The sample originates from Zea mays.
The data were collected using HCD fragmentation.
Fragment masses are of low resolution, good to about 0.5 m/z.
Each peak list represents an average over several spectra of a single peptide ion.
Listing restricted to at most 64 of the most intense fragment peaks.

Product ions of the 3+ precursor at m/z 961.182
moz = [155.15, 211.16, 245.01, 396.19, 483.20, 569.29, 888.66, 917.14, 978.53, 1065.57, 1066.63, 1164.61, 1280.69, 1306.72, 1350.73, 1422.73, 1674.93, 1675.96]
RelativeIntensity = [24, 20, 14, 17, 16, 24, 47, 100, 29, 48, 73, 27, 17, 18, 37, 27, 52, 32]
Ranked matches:
1. VSSLSLYDIAGTPGVAADVSHINSPALVK	high, 90%
Modified residues: none
Share of listed intensity explained: 75%
Residues the ladder does not order: V1-Y7, D8-A10, P13-A16, A17-D18, S20-K29
Explained peaks: {"917.14": "y19^2", "1066.63": "y22^2", "1674.93": "y17", "1065.57": "y10", "888.66": "y18^2", "1350.73": "y13", "1675.96": "y17 isotope", "978.53": "y9 or b9", "1164.61": "y11", "569.29": "b6-H2O"}